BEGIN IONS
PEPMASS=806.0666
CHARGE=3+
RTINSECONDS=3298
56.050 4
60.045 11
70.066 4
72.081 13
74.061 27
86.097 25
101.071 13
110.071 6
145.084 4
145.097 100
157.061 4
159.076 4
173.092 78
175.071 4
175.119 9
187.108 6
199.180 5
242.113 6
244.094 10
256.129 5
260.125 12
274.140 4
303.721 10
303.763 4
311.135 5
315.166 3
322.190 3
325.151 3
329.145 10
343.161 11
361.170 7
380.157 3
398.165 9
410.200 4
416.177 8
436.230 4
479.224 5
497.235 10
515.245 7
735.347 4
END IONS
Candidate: TASSSVIIDGNGHTIDLGQNNFR
How sure: 90%
Modified residues: none
Monoisotopic mass: 2415.1779 Da
Precursor error: +0.0 ppm
Matched intensity: 80%
Bond coverage: 6 of 22
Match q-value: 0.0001
Order not shown by the fragments: T1-A2, S4-L17, G18-N20
Explained peaks: 60.05 = S immonium | 72.08 = V immonium | 74.06 = a1+ | 86.10 = L/I immonium | 101.07 = Q immonium | 110.07 = H immonium | 145.10 = a2+ | 157.06 = internal SS-H2O | 159.08 = internal AS | 173.09 = b2+ | 175.07 = internal SS | 175.12 = y1+ | 187.11 = internal SV | 242.11 = b3-H2O+ | 256.13 = internal SSV-H2O | 260.13 = b3+ | 274.14 = internal SSV | 322.19 = y2+ | 329.15 = b4-H2O+ | 361.17 = internal SSSV | 416.18 = b5-H2O+ | 436.23 = y3+ | 515.25 = b6-H2O+ | 735.35 = y6+

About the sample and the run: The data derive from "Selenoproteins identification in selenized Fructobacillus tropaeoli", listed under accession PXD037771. This sample is of Fructobacillus tropaeoli origin. Recorded for this sample: strain: CRL 2034; material: cell-free extract; medium: MRSf; time: 24 h growth; extract: size-exclusion chromatography selenium peak fraction, trypsin digest. Digestion was done with trypsin. Run on Q Exactive HF, fragmented with HCD.